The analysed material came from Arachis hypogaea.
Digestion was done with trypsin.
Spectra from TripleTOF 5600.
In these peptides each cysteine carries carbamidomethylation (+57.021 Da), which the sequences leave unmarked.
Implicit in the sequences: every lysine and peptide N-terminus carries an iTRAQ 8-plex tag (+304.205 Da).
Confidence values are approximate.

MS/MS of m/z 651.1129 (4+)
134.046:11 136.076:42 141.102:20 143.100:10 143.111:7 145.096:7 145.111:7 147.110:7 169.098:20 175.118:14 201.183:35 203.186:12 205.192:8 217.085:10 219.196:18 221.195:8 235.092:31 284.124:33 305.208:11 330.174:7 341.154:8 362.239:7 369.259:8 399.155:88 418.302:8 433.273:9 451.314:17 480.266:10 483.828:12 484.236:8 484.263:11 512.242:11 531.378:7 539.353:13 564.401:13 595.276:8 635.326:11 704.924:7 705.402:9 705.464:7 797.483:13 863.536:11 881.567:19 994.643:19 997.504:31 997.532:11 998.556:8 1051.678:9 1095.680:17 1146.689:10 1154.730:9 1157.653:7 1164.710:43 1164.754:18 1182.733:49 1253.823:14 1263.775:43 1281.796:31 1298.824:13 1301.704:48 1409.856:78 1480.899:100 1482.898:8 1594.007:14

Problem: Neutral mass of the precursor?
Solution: A neutral mass of 2600.422 Da follows from (m/z − 1.00728) × 4.

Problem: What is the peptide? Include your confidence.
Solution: KGSITSVQAIYVPADDLTD
P(correct): 0.99
Competing matches: -

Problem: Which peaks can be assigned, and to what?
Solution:
134.046  y1
235.092  y2
369.259  b1++
881.567  b3
994.643  b4
1095.680  b5
1182.733  b6
1281.796  b7
1409.856  b8
1480.899  b9
1594.007  b10
797.483  b10++
217.085  y2-H2O
539.353  b5-H2O++
1164.710  b6-H2O
1263.775  b7-H2O
1154.730  a6
141.102  internal PA-CO
169.098  internal PA
284.124  internal PAD
136.076  imm Y

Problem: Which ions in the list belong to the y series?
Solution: y1 and y2.

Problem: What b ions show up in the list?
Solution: b1, b3, b4, b5, b6, b7, b8, b9 and b10.

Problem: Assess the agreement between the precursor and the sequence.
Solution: The theoretical value, m/z 651.1112, yields a relative error of +2.5 ppm.

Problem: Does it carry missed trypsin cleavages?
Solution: missed=1; after K1.